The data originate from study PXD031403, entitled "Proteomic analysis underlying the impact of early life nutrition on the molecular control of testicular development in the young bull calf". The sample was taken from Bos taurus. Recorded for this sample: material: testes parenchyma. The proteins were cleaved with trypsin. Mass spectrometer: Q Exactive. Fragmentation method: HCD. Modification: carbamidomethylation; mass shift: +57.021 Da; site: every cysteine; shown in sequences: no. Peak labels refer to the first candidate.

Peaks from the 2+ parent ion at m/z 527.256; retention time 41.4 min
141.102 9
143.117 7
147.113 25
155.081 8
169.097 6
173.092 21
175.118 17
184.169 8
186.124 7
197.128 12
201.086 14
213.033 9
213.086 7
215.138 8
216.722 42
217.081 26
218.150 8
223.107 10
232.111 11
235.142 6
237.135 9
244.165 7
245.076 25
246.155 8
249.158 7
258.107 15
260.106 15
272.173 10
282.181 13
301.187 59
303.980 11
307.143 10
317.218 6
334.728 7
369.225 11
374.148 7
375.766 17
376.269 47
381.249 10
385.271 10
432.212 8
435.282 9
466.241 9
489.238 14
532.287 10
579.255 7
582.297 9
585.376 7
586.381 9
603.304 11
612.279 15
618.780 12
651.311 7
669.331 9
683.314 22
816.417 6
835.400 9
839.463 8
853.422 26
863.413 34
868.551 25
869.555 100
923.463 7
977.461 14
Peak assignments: y1 +K at 147.113 | y2 +C at 307.143 | y5 +TGF at 612.279 | y6 +A at 683.314 | y8 +GL at 853.422 | b2 +AE at 201.086 | b3 +G at 258.107 | a2 at 173.092
Likeliest peptide: AEGLATGFCK - confident
Modifications: only the fixed ones
Calculated monoisotopic mass: 1052.4961 Da
Explained intensity: 15%
Backbone bonds with an ion: 6 of 9
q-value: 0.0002
From protein: Elongator complex protein 6 (ELP6, E1BNP5)
Residues: 210-219
Protein's organism: Bos taurus